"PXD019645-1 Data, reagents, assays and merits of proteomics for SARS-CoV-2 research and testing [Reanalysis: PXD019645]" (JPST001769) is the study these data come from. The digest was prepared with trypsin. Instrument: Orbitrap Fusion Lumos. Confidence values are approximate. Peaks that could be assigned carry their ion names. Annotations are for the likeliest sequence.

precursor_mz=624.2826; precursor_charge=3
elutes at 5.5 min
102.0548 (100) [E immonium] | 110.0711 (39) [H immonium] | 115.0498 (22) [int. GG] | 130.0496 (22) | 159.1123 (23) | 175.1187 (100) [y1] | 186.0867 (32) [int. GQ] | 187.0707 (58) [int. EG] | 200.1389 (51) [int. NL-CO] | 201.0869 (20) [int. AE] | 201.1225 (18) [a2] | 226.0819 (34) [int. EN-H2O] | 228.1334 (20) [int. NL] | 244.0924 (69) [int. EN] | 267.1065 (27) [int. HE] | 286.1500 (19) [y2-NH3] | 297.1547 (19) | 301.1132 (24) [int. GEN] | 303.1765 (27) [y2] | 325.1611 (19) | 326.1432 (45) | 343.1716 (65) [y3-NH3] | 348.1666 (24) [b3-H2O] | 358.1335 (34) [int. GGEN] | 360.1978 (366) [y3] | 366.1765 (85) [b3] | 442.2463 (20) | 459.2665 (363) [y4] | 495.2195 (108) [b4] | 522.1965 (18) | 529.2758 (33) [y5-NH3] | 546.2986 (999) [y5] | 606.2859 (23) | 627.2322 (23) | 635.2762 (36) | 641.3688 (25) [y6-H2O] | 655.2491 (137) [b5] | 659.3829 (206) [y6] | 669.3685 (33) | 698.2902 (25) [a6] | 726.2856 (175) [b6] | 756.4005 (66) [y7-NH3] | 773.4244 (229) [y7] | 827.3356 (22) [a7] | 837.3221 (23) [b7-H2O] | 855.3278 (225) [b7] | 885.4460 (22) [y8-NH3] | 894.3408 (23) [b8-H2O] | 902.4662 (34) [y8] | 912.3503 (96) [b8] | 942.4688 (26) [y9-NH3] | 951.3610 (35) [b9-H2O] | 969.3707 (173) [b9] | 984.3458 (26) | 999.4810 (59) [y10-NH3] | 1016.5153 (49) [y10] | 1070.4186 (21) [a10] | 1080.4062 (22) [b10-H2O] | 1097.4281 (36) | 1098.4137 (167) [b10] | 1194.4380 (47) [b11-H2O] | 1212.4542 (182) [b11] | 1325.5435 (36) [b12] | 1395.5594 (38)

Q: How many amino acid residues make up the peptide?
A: Residues: 17.

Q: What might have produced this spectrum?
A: LDHEC(+57.02)AEGGENLSVGQR
Confidence: 99%

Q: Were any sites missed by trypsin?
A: No, none.

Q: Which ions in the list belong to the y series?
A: y1, y2, y3, y4, y5, y6, y7, y8 and y10.

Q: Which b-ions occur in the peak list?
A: b3, b4, b5, b6, b7, b8, b9, b10, b11 and b12.

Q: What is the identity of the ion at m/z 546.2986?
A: m/z: 546.2986 | Ion: y5 | Description: the last 5 residues (SVGQR), charge 1+